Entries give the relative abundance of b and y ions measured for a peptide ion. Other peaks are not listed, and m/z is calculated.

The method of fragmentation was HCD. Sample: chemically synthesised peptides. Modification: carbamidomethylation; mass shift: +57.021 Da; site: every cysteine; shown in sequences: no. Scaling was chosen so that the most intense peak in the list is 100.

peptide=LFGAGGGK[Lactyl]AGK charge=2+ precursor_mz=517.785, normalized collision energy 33
147.113 2 y1
204.134 4 y2
261.160 15 b2
275.171 10 y3
295.169 1 y6^2
318.181 15 b3
323.680 1 y7^2
359.198 1 y8^2
387.709 1 y9^2
389.218 1 b4
461.243 3 y10^2
475.287 3 y4
532.309 5 y5
589.330 8 y6
646.352 37 y7
717.389 15 y8
774.410 100 y9
921.479 17 y10

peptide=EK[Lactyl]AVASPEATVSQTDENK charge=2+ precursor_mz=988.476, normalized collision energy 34
147.113 8 y1
261.156 11 y2
330.166 46 b2
401.203 83 b3
500.271 14 b4
505.225 11 y4
571.309 7 b5
606.273 18 y5
734.332 11 y6
821.364 52 y7
920.432 15 y8
1021.480 28 y9
1092.517 22 y10
1221.559 14 y11
1318.612 100 y12
1405.644 52 y13
1476.681 43 y14
1575.750 9 y15
1646.787 11 y16

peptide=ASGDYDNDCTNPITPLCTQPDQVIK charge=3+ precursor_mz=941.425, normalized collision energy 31
147.113 58 y1
159.076 28 b2
216.098 12 b3
244.166 5 y4^2
260.197 20 y2
331.125 11 b4
359.265 7 y3
414.235 2 y7^2
487.324 14 y4
494.188 17 b5
544.774 8 y9^2
609.215 6 b6
649.842 47 y11^2
699.404 96 y6
723.258 6 b7
805.435 5 y14^2
827.462 13 y7
838.285 10 b8
928.510 22 y8
998.316 3 b9
1050.509 1 y18^2
1088.541 37 y9
1099.363 3 b10
1201.625 7 y10
1213.406 38 b11
1298.677 100 y11
1310.459 7 b12
1399.725 44 y12
1423.543 1 b13
1609.862 4 y14

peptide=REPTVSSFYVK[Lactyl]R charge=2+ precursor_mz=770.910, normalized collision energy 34
175.119 85 y1
286.151 39 b2
484.251 7 b4
583.320 8 b5
628.338 7 y10^2
757.384 8 b7
871.467 12 y6
904.452 19 b8
958.499 24 y7
1057.568 12 y8
1067.516 30 b9
1158.615 8 y9
1166.584 32 b10
1255.668 100 y10
1366.700 23 b11
1384.711 31 y11

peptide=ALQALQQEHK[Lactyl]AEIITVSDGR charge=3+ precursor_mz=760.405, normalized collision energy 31
175.119 16 y1
185.128 47 b2
232.140 65 y2
267.138 1 y5^2
313.187 67 b3
317.661 1 y6^2
347.167 7 y3
374.203 2 y7^2
384.224 28 b4
434.199 37 y4
495.267 2 y9^2
497.308 6 b5
533.268 32 y5
610.325 7 b10^2
625.367 2 b6
634.315 100 y6
645.844 6 b11^2
699.373 13 y12^2
710.365 21 b12^2
747.400 53 y7
753.425 3 b7
763.894 1 y13^2
766.907 3 b13^2
827.923 9 y14^2
860.484 35 y8
882.468 3 b8
891.953 15 y15^2
948.495 31 y16^2
967.023 1 b17^2
984.013 63 y17^2
989.526 19 y9
1024.537 1 b18^2
1048.043 17 y18^2
1060.563 27 y10
1104.585 2 y19^2
1260.679 10 y11
1290.680 4 b11
1397.738 3 y12
1419.723 11 b12
1526.781 1 y13
1532.807 1 b13
1654.839 1 y14